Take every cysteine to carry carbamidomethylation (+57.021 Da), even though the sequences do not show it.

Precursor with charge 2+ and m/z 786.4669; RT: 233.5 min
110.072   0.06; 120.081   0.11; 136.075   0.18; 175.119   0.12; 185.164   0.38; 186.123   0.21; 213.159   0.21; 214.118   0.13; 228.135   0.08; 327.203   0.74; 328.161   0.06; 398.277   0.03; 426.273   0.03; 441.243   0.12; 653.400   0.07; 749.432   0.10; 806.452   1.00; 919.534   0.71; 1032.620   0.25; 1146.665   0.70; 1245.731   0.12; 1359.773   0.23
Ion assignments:
imm F	120.081
y1+	175.119
a2+	185.164
int NV-CO	186.123
b2+	213.159
int NV	214.118
int IN	228.135
b3+	327.203
int NVN	328.161
a4+	398.277
b4+	426.273
int INVN	441.243
b6+	653.400
y6+	749.432
y7+	806.452
y8+	919.534
y9+	1032.620
y10+	1146.665
y11+	1245.731
y12+	1359.773
What it could be:
  VINVNLIGSFNLLR (70%)
  VINVNLLGSFNLLR (30%)
Measured neutral mass: 1570.919 Da

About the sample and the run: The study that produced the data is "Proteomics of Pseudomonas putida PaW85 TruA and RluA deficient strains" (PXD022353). In terms of species, the sample is from Pseudomonas putida KT2440. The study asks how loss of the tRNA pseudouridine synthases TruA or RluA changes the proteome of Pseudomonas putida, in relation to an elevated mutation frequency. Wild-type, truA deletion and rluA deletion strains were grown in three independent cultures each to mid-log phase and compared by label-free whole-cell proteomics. Experimental condition: strain: PaW85 (KT2440 isogenic); material: whole cells; genotype: rluA deletion; medium: M9 glucose + casamino acids; time: mid-log phase. The protease here was trypsin. The data come from LTQ Orbitrap XL.